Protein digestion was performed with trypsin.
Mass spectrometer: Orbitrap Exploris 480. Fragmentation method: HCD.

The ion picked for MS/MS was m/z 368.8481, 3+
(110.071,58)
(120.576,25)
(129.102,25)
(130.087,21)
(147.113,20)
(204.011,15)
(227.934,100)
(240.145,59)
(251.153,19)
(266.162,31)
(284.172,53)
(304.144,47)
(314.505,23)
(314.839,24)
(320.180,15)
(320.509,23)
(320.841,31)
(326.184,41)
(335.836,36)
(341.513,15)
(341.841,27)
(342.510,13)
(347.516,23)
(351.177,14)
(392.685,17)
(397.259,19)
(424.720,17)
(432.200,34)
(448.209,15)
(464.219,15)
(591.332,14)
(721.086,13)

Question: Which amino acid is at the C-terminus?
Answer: Lysine, i.e. K.

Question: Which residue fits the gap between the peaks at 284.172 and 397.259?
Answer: A gap of 113.087 fits leucine or isoleucine (L/I), residue mass 113.084.

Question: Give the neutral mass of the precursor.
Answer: Multiplying (m/z − 1.00728) by 3 gives a neutral mass of 1103.522 Da.

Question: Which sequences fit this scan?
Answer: RM[+15.9949]QEM[+15.9949]LHK - 99%

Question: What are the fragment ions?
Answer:
| m/z | ion |
|---|---|
| 110.071 | imm H |
| 129.102 | y1-H2O |
| 130.087 | y1-NH3 |
| 147.113 | y1 |
| 240.145 | b2-CH4SO |
| 266.162 | y2-H2O |
| 284.172 | y2 |
| 304.144 | b2 |
| 347.516 | precursor-CH4SO^3 |
| 392.685 | y6-NH3^2 |
| 397.259 | y3 |
| 432.200 | b3 |

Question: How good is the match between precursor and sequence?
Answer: Calculation gives m/z 368.8478, hence an error of +0.8 ppm.

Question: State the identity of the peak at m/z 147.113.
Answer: Assignment for m/z 147.113: y1, i.e. the last residue (K), charge 1+.